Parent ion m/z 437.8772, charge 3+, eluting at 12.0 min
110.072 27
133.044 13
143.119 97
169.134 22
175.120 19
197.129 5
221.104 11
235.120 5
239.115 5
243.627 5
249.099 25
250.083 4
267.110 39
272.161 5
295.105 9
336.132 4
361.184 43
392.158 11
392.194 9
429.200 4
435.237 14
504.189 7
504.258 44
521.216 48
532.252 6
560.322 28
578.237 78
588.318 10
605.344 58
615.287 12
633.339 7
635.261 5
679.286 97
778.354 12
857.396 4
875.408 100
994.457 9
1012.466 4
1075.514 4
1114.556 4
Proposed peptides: {"[Carbamidomethyl]-LEHPVTGC[Carbamidomethyl]GER": 0.55, "LE[Carbamidomethyl]HPVTGC[Carbamidomethyl]GER": 0.10, "LEH[Carbamidomethyl]PVTGC[Carbamidomethyl]GER": 0.05}
The doubt is over which residue is modified.
Matched peaks, taking the likeliest candidate: y1 +R 175.12; y3 +GE 361.18; y4 +C[Carbamidomethyl] 521.22; y5 +G 578.24; y6 +T 679.29; y7 +V 778.35; y8 +P 875.41; y9 +H 1012.47; b5 633.34; y4-NH3 504.19; y8-H2O 857.40; y8-H2O++ 429.20; y9-H2O 994.46; a1 143.12; a2 272.16; a5 605.34; internal PV-CO 169.13; internal PV 197.13; internal HP 235.12; internal EH-CO 239.12; internal EH-H2O 249.10; internal EH 267.11; internal HPVT 435.24; imm H 110.07; imm C(cam) 133.04

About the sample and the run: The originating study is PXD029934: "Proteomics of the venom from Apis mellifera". Taxon: Apis mellifera. The sample: material: crude venom. Enzyme: trypsin. Acquisition was done on Q Exactive HF-X.